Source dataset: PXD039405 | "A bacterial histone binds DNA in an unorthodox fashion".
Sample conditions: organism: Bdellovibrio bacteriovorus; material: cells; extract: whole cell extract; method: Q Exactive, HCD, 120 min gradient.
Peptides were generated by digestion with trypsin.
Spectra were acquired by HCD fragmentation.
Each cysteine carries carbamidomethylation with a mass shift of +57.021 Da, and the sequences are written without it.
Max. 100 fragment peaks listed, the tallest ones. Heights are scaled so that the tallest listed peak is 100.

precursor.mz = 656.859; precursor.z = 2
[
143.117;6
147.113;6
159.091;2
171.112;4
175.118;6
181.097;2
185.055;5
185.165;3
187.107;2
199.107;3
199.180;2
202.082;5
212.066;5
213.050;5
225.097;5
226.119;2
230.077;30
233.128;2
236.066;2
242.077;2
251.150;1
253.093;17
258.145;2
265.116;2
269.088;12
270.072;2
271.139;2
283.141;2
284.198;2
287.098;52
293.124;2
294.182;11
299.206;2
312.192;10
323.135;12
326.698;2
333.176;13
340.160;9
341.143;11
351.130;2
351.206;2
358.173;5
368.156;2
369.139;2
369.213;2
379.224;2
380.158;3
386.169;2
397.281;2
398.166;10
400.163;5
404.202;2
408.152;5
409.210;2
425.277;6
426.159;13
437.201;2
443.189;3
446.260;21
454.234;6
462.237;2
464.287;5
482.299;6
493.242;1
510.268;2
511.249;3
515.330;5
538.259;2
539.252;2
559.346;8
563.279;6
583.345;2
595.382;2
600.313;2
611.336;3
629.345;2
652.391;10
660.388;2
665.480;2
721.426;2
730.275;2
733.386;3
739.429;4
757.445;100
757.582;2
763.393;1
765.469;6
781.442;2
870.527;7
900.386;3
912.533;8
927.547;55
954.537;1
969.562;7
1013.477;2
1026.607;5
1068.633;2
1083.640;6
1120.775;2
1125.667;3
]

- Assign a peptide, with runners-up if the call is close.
  DNGVGIPTILGEK - 0.99

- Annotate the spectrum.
  - 757.445: y7
- 927.547: y9
- 287.098: b3
- 230.077: b2
- 446.260: y4
- 426.159: b5-NH3
- 333.176: y3
- 269.088: b3-H2O
- 294.182: IPT-H2O internal
- 312.192: IPT internal
- 559.346: y5
- 870.527: y8
- 1083.640: y11
- 143.117: GI-CO internal
- 147.113: y1
- 482.299: PTILG internal
- 425.277: IPTI internal
- 1026.607: y10
- 212.066: b2-H2O
- 202.082: a2
- 358.173: a4
- 213.050: b2-NH3
- 171.112: GI internal
- 739.429: y7-H2O
- 199.107: PT internal
- 443.189: b5
- 611.336: PTILGE internal
- 271.139: NGV internal
- 369.213: GIPT internal
- 660.388: y6
- 181.097: PT-H2O internal
- 386.169: b4
- 539.252: b6-NH3
- 369.139: b4-NH3
- 379.224: y7(2+)
- 258.145: y2-H2O
- 284.198: ILG internal
- 368.156: b4-H2O
- 538.259: b6-H2O
- 270.072: b3-NH3
Likely interfering peptide: DHFSQDLGVGFIHQVLR [z=3] - y1 175.118, b2 253.093, b3 400.163, y4 515.330, y5 652.391, b6 730.275, y6 765.469, b8 900.386, y7 912.533, y8 969.562, y9 1068.633